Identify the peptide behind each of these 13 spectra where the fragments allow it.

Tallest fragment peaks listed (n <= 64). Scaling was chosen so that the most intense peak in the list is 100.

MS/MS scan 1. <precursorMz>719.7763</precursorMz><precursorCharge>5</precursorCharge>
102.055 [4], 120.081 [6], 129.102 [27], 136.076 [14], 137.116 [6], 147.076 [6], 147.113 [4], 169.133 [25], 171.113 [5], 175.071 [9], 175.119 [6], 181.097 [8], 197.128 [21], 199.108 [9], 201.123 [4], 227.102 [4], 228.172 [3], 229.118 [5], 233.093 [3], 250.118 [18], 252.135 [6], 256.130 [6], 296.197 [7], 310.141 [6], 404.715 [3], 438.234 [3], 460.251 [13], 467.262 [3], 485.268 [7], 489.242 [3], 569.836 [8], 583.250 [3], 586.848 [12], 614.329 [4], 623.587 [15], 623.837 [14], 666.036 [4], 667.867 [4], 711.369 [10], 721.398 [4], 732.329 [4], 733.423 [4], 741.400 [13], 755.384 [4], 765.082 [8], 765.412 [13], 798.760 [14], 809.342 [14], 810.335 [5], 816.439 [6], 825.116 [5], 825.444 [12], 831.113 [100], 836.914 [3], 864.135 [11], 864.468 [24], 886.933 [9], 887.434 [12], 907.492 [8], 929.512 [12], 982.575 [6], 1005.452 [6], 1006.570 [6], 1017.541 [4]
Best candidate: SSVKT[+79.9663]PEPVVPTAPELRPSTSTDRPVTPKPTSR
Estimated probability: 0.60
Other candidates: SS[+79.9663]VKTPEPVVPTAPELRPSTSTDRPVTPKPTSR (prob. 0.15); S[+79.9663]SVKTPEPVVPTAPELRPSTSTDRPVTPKPTSR (prob. 0.10); something else (prob. 0.15)
Localization is not certain.
Annotated peaks (best match): 175.119 -> y1, 460.251 -> y4, 982.575 -> y9, 569.836 -> y10(2+), 721.398 -> y13(2+), 666.036 -> y18(3+), 741.400 -> y20(3+), 765.082 -> y21(3+), 798.760 -> y22(3+), 831.113 -> y23(3+), 864.135 -> y24(3+), 929.512 -> y26(3+), 175.071 -> b2, 583.250 -> b5, 809.342 -> b7, 1005.452 -> b9, 256.130 -> b3-H2O, 485.268 -> b5-H3PO4, 711.369 -> b7-H3PO4, 404.715 -> b8-H3PO4(2+), 907.492 -> b9-H3PO4, 1006.570 -> b10-H3PO4, 147.076 -> a2, 169.133 -> int(PV-CO), 171.113 -> int(PT-CO), 181.097 -> int(PT-H2O), 197.128 -> int(PV), 199.108 -> int(PT), 201.123 -> int(VT), 227.102 -> int(PE), 228.172 -> int(VK), 296.197 -> int(PVV), 102.055 -> imm(E), 765.412 -> y21(3+) isotope, 864.468 -> y24(3+) isotope

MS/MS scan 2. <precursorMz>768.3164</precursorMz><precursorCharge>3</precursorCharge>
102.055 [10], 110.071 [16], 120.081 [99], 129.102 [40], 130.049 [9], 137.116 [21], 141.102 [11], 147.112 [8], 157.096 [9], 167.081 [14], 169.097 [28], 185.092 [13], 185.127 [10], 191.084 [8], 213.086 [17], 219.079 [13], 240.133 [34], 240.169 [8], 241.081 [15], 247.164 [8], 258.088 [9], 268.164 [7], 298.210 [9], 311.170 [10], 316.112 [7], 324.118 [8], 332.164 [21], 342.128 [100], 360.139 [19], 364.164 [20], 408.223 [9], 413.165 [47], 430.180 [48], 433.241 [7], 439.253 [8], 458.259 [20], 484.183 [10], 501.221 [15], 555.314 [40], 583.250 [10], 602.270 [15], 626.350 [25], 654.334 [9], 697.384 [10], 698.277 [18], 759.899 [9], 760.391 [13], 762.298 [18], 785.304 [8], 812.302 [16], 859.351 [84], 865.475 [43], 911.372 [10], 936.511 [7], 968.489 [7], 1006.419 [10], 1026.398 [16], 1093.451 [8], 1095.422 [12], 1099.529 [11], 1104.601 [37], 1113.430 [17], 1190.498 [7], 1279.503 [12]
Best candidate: C[+39.9949]GKPPC[+57.0215]EVDSPSFPC[+57.0215]THC[+57.0215]GK
Estimated probability: 0.70
Other candidates: something else (prob. 0.30)
Annotated peaks: 147.112 -> y1, 364.164 -> y3, 501.221 -> y4, 602.270 -> y5, 762.298 -> y6, 859.351 -> y7, 430.180 -> y7(2+), 1006.419 -> y8, 1093.451 -> y9, 1190.498 -> y10, 812.302 -> b7, 911.372 -> b8, 1026.398 -> b9, 1113.430 -> b10, 129.102 -> y1-H2O, 1095.422 -> b10-H2O, 1279.503 -> b12-H2O, 484.183 -> int(PPC[+57.0215]E), 583.250 -> int(PPC[+57.0215]EV), 698.277 -> int(PPC[+57.0215]EVD), 102.055 -> imm(E), 110.071 -> imm(H), 120.081 -> imm(F)

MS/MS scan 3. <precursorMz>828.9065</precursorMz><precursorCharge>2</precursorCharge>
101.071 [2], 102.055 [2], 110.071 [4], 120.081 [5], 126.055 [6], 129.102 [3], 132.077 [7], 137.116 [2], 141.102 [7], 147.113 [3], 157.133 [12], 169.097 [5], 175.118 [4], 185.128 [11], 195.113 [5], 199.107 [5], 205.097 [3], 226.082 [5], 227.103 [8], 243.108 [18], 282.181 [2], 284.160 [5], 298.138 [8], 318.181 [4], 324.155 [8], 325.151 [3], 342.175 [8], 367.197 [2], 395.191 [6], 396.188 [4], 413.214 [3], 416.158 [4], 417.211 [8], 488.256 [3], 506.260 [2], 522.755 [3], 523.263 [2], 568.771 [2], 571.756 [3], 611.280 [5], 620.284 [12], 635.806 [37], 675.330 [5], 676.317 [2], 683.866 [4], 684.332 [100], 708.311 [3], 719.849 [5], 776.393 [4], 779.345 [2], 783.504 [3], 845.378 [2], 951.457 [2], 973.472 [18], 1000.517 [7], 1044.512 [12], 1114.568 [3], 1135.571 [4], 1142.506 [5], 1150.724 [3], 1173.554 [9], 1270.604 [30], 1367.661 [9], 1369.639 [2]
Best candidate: unidentified

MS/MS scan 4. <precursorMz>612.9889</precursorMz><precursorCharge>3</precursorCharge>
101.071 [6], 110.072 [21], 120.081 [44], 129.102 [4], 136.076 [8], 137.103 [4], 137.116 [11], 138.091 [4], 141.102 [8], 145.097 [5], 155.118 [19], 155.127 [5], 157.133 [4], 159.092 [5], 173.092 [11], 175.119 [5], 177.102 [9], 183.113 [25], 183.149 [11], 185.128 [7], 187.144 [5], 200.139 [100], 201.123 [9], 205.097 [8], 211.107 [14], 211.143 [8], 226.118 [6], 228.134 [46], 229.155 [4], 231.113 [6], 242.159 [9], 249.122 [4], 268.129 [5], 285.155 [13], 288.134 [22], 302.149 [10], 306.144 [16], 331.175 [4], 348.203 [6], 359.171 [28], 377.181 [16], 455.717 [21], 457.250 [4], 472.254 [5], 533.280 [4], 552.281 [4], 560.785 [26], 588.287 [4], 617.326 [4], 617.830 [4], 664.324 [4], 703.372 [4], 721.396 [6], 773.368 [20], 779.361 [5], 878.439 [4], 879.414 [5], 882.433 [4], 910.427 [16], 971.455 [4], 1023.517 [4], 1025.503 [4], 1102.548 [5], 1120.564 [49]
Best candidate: NLGFTAIPLHGQMSQSK[+8.0142]
Estimated probability: 0.99
Other candidates: none close
Annotated peaks: 155.127 -> y1, 242.159 -> y2, 457.250 -> y4, 588.287 -> y5, 773.368 -> y7, 910.427 -> y8, 455.717 -> y8(2+), 1023.517 -> y9, 1120.564 -> y10, 560.785 -> y10(2+), 617.326 -> y11(2+), 703.372 -> y13(2+), 228.134 -> b2, 285.155 -> b3, 137.116 -> y1-H2O, 177.102 -> y3-NH3(2+), 1102.548 -> y10-H2O, 211.107 -> b2-NH3, 268.129 -> b3-NH3, 200.139 -> a2, 145.097 -> int(TA-CO), 157.133 -> int(AI-CO), 173.092 -> int(TA), 183.149 -> int(IP-CO), 185.128 -> int(AI), 205.097 -> int(GF), 211.143 -> int(IP), 231.113 -> int(FT-H2O), 249.122 -> int(FT), 288.134 -> int(GFT-H2O), 306.144 -> int(GFT), 348.203 -> int(PLH), 377.181 -> int(GFTA), 533.280 -> int(PLHGQ), 664.324 -> int(PLHGQM), 101.071 -> imm(Q), 110.072 -> imm(H), 120.081 -> imm(F), 617.830 -> y11(2+) isotope

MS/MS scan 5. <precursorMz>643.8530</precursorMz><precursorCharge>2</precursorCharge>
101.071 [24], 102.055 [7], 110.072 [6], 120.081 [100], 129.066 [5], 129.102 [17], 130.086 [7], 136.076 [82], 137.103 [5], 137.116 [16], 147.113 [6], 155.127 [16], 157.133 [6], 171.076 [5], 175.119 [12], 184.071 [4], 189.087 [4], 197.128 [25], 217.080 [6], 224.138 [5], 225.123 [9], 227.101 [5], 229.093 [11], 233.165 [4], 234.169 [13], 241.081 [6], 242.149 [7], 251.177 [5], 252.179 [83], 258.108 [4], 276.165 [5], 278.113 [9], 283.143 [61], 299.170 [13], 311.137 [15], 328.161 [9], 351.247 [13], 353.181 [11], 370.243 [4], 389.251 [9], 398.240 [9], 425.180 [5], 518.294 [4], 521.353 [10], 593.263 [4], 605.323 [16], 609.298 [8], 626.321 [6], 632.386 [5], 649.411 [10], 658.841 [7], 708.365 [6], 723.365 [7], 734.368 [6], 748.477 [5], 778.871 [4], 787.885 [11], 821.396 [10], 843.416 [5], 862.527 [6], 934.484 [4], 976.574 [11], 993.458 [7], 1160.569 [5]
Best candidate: FYNNVQGLVPK[+8.0142]
Estimated probability: 0.99
Other candidates: none close
Annotated peaks: 155.127 -> y1, 252.179 -> y2, 351.247 -> y3, 521.353 -> y5, 649.411 -> y6, 748.477 -> y7, 862.527 -> y8, 976.574 -> y9, 311.137 -> b2, 425.180 -> b3, 137.116 -> y1-H2O, 234.169 -> y2-H2O, 632.386 -> y6-NH3, 283.143 -> a2, 197.128 -> int(VP), 229.093 -> int(NN), 278.113 -> int(YN), 299.170 -> int(QGL), 328.161 -> int(NNV), 398.240 -> int(VQGL), 101.071 -> imm(Q), 120.081 -> imm(F), 136.076 -> imm(Y)

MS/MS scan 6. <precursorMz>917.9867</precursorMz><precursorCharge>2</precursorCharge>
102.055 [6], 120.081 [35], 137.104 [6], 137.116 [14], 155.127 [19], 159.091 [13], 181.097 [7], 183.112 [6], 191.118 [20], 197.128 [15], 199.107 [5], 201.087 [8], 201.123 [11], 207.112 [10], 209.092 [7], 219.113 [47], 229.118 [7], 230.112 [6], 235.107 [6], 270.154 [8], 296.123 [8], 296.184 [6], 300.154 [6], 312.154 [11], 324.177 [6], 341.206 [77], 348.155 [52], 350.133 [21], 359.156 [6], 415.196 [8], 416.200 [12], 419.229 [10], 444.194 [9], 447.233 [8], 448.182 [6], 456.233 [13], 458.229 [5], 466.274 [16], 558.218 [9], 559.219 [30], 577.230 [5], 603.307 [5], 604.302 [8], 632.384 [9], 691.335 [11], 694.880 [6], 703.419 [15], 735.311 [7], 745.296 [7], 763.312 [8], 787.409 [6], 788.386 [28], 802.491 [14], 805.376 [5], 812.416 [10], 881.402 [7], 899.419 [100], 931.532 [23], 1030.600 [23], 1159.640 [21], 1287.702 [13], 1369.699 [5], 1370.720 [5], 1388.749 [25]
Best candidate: FAEVTQEVEVAR[+10.0083]PVDK[+8.0142]
Estimated probability: 0.99
Other candidates: none close
Annotated peaks: 155.127 -> y1, 270.154 -> y2, 466.274 -> y4, 632.384 -> y5, 703.419 -> y6, 802.491 -> y7, 931.532 -> y8, 1030.600 -> y9, 1159.640 -> y10, 1287.702 -> y11, 1388.749 -> y12, 694.880 -> y12(2+), 219.113 -> b2, 348.155 -> b3, 805.376 -> b7, 1369.699 -> b12, 137.116 -> y1-H2O, 191.118 -> a2, 300.154 -> int(AEV), 312.154 -> int(PVD), 359.156 -> int(TQE), 102.055 -> imm(E), 120.081 -> imm(F)

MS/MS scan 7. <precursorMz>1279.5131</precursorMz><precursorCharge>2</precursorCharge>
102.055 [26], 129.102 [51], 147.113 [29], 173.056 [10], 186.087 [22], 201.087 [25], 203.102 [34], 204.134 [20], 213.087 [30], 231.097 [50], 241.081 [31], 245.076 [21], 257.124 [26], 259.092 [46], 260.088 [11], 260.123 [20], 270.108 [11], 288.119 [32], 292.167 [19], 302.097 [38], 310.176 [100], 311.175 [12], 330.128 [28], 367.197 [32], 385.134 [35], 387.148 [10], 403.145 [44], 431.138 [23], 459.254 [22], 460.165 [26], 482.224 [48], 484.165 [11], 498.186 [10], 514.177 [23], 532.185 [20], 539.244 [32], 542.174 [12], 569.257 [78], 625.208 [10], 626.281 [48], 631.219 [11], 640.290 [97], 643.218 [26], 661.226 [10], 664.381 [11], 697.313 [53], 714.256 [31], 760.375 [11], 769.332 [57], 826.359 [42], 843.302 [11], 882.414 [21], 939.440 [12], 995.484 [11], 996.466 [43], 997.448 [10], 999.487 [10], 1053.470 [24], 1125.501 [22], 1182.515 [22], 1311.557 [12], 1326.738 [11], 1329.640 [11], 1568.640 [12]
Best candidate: TEGDEEAEEEQE[+57.0215]ENLEASGDYK
Estimated probability: 0.45
Other candidates: TEGDEEAEEEQEE[+57.0215]NLEASGDYK (prob. 0.20); something else (prob. 0.35)
Localization is not certain.
Annotated peaks (best match): 147.113 -> y1, 310.176 -> y2, 482.224 -> y4, 569.257 -> y5, 640.290 -> y6, 769.332 -> y7, 882.414 -> y8, 996.466 -> y9, 1125.501 -> y10, 1311.557 -> y11, 1568.640 -> y13, 231.097 -> b2, 288.119 -> b3, 403.145 -> b4, 532.185 -> b5, 661.226 -> b6, 129.102 -> y1-H2O, 292.167 -> y2-H2O, 213.087 -> b2-H2O, 270.108 -> b3-H2O, 385.134 -> b4-H2O, 514.177 -> b5-H2O, 643.218 -> b6-H2O, 714.256 -> b7-H2O, 843.302 -> b8-H2O, 203.102 -> a2, 260.123 -> a3, 173.056 -> int(GD), 201.087 -> int(EA), 241.081 -> int(EE-H2O), 245.076 -> int(DE), 259.092 -> int(EE), 260.088 -> int(SGD), 302.097 -> int(EGD), 330.128 -> int(EEA), 387.148 -> int(EEQ), 431.138 -> int(EGDE), 102.055 -> imm(E)

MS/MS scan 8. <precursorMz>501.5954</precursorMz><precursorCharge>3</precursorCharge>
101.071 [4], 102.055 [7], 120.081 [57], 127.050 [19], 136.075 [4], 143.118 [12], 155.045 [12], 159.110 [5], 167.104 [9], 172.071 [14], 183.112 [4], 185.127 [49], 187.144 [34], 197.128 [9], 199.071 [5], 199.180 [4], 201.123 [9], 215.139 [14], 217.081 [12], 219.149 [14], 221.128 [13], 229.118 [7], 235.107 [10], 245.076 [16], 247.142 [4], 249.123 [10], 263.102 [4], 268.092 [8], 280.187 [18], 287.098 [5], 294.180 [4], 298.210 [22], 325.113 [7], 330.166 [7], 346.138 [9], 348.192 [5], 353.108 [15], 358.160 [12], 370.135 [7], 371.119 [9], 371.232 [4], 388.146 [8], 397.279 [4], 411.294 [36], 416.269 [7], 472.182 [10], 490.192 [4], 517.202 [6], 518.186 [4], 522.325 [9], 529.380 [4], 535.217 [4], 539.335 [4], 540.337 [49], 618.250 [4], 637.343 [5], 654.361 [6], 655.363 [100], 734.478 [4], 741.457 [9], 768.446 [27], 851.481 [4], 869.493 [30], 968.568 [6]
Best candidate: GNDTFVTLDEILR[+10.0083]
Estimated probability: 0.99
Other candidates: none close
Annotated peaks: 185.127 -> y1, 298.210 -> y2, 411.294 -> y3, 540.337 -> y4, 655.363 -> y5, 768.446 -> y6, 869.493 -> y7, 968.568 -> y8, 172.071 -> b2, 287.098 -> b3, 388.146 -> b4, 535.217 -> b5, 522.325 -> y4-H2O, 851.481 -> y7-H2O, 155.045 -> b2-NH3, 370.135 -> b4-H2O, 371.119 -> b4-NH3, 517.202 -> b5-H2O, 518.186 -> b5-NH3, 183.112 -> int(VT-H2O), 187.144 -> int(TL-CO), 197.128 -> int(TL-H2O), 199.071 -> int(DT-H2O), 201.123 -> int(VT), 215.139 -> int(TL), 217.081 -> int(DT), 219.149 -> int(FV-CO), 221.128 -> int(TF-CO), 229.118 -> int(LD), 245.076 -> int(DE), 247.142 -> int(FV), 249.123 -> int(TF), 330.166 -> int(TLD), 348.192 -> int(TFV), 358.160 -> int(LDE), 102.055 -> imm(E), 120.081 -> imm(F)

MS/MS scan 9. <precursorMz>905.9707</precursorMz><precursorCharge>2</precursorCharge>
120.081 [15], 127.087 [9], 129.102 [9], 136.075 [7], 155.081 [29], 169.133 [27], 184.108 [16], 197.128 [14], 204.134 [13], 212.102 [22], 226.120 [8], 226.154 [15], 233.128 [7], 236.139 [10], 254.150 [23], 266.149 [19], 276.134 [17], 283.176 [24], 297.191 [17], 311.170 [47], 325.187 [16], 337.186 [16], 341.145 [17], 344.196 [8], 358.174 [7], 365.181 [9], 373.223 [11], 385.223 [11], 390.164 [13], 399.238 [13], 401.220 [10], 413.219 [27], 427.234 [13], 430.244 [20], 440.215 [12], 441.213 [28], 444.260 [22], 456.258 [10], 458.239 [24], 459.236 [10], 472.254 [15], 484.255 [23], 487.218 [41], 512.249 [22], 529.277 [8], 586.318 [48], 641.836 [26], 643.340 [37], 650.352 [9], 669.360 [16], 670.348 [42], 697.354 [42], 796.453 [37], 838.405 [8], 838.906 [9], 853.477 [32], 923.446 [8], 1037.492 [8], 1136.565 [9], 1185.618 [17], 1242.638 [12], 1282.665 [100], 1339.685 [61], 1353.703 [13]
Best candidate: no confident match

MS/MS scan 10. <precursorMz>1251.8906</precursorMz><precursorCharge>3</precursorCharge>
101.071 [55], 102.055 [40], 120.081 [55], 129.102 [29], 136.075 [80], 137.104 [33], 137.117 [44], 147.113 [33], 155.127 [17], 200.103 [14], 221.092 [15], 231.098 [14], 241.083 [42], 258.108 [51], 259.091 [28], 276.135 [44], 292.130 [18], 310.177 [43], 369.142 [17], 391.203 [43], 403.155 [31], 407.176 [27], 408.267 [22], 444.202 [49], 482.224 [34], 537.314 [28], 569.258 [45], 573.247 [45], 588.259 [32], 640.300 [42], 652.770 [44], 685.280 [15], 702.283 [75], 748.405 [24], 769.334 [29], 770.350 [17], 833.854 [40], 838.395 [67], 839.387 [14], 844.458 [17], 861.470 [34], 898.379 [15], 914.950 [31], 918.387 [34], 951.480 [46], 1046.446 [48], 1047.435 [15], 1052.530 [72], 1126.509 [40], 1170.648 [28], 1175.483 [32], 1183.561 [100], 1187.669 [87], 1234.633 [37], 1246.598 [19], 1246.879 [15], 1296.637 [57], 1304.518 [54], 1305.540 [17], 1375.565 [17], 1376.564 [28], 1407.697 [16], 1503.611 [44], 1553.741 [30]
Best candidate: ER[+10.0083]YEDSQQEEAQYGAMFQEQLMTLK[+8.0142]EEC[+57.0215]EK[+8.0142]
Estimated probability: 0.99
Other candidates: none close
Annotated peaks: 155.127 -> y1, 444.202 -> y3, 573.247 -> y4, 702.283 -> y5, 838.395 -> y6, 951.480 -> y7, 1052.530 -> y8, 1183.561 -> y9, 1296.637 -> y10, 1553.741 -> y12, 914.950 -> y14(2+), 588.259 -> b4, 918.387 -> b7, 1046.446 -> b8, 1175.483 -> b9, 1304.518 -> b10, 652.770 -> b10(2+), 1375.565 -> b11, 1503.611 -> b12, 833.854 -> b13(2+), 137.117 -> y1-H2O, 1407.697 -> y11-NH3, 685.280 -> b5-H2O, 102.055 -> a1, 200.103 -> int(AQ), 221.092 -> int(YG), 231.098 -> int(EE-CO), 241.083 -> int(EE-H2O), 258.108 -> int(QE), 259.091 -> int(EE), 276.135 -> int(FQ), 292.130 -> int(QY), 407.176 -> int(MFQ), 101.071 -> imm(Q), 120.081 -> imm(F), 136.075 -> imm(Y), 1376.564 -> b11 isotope

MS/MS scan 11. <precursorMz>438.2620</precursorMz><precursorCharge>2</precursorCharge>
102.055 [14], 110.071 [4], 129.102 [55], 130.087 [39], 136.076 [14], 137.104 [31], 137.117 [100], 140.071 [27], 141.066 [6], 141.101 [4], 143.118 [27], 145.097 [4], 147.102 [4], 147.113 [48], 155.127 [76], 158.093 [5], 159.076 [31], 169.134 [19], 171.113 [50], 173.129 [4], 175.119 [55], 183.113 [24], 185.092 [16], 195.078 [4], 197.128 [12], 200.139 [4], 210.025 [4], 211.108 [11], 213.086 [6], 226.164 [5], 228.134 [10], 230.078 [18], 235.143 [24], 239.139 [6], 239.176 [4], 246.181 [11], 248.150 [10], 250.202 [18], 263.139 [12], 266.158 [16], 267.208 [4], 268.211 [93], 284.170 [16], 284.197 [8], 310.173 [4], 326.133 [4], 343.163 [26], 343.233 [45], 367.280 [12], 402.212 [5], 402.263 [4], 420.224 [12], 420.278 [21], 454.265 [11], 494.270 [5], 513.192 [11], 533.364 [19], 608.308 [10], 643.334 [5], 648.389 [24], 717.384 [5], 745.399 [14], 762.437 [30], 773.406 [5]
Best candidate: LNDIK[+8.0142]EK[+8.0142]
Estimated probability: 0.99
Other candidates: none close
Annotated peaks: 155.127 -> y1, 284.170 -> y2, 420.278 -> y3, 533.364 -> y4, 648.389 -> y5, 762.437 -> y6, 228.134 -> b2, 343.163 -> b3, 137.117 -> y1-H2O, 266.158 -> y2-H2O, 402.263 -> y3-H2O, 745.399 -> y6-NH3, 211.108 -> b2-NH3, 326.133 -> b3-NH3, 200.139 -> a2, 494.270 -> int(DIK[+8.0142]E), 102.055 -> imm(E)

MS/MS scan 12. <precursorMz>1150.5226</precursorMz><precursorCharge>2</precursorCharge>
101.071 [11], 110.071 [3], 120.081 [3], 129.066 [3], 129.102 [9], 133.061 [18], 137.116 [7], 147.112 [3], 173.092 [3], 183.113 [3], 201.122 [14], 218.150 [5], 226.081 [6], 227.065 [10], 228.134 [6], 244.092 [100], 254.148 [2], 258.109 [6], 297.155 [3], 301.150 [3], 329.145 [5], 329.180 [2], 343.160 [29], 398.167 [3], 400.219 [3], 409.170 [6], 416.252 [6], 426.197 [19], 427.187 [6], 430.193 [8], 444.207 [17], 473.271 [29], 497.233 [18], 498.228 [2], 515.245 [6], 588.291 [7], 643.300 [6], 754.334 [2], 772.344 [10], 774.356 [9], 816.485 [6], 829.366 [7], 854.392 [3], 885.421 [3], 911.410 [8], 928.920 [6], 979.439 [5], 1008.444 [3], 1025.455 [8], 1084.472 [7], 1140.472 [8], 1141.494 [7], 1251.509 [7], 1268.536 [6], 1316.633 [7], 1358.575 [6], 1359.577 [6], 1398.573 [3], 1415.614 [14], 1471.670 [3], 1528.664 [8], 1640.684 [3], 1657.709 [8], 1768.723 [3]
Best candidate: DQVTAQEIFQDNHE[+57.0215]DGPTAK
Estimated probability: 0.65
Other candidates: DQVTAQEIFQDNH[+57.0215]EDGPTAK (prob. 0.05); something else (prob. 0.30)
Localization is not certain.
Annotated peaks (best match): 147.112 -> y1, 218.150 -> y2, 416.252 -> y4, 473.271 -> y5, 588.291 -> y6, 774.356 -> y7, 911.410 -> y8, 1025.455 -> y9, 1140.472 -> y10, 1268.536 -> y11, 1415.614 -> y12, 829.366 -> y14(2+), 928.920 -> y16(2+), 979.439 -> y17(2+), 244.092 -> b2, 343.160 -> b3, 444.207 -> b4, 515.245 -> b5, 643.300 -> b6, 772.344 -> b7, 885.421 -> b8, 129.102 -> y1-H2O, 201.122 -> y2-NH3, 1008.444 -> y9-NH3, 1251.509 -> y11-NH3, 1398.573 -> y12-NH3, 226.081 -> b2-H2O, 227.065 -> b2-NH3, 426.197 -> b4-H2O, 427.187 -> b4-NH3, 497.233 -> b5-H2O, 498.228 -> b5-NH3, 754.334 -> b7-H2O, 173.092 -> int(TA), 228.134 -> int(QV), 258.109 -> int(QE), 301.150 -> int(TAQ), 329.145 -> int(AQE), 329.180 -> int(QVT), 400.219 -> int(QVTA), 430.193 -> int(TAQE), 101.071 -> imm(Q), 110.071 -> imm(H), 120.081 -> imm(F)

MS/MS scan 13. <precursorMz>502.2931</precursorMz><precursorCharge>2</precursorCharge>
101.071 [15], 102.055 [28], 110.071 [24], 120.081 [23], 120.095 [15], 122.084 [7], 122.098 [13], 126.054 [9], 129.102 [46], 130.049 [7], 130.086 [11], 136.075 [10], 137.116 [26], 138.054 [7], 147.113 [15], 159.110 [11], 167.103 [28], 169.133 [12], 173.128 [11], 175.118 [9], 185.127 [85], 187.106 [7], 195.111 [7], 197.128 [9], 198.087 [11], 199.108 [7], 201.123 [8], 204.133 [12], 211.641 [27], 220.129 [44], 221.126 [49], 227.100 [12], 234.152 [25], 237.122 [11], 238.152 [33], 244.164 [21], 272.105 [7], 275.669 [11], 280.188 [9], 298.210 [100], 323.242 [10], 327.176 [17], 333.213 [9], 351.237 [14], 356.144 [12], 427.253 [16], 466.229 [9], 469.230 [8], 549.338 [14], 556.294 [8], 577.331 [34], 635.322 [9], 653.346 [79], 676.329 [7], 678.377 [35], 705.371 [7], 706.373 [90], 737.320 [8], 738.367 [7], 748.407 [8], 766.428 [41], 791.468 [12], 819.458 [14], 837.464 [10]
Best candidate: AR[+10.0083]LPEELR[+10.0083]
Estimated probability: 0.99
Other candidates: none close
Annotated peaks: 185.127 -> y1, 298.210 -> y2, 427.253 -> y3, 556.294 -> y4, 653.346 -> y5, 327.176 -> y5(2+), 766.428 -> y6, 238.152 -> b2, 351.237 -> b3, 577.331 -> b5, 706.373 -> b6, 819.458 -> b7, 221.126 -> b2-NH3, 323.242 -> a3, 549.338 -> a5, 678.377 -> a6, 199.108 -> int(PE-CO), 227.100 -> int(PE), 356.144 -> int(PEE), 469.230 -> int(LPEE), 102.055 -> imm(E)

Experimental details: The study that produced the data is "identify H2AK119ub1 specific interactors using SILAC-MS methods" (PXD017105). The sample is from Homo sapiens. Experimental condition: strain: HEK293T; material: nuclear extract pull-down; extract: mononucleosome pull-down, in-gel digest; bait: H2AK119ub1 mononucleosome and unmodified H2A mononucleosome mixed. The digest was prepared with trypsin. Fragmentation: HCD; instrument: Q Exactive.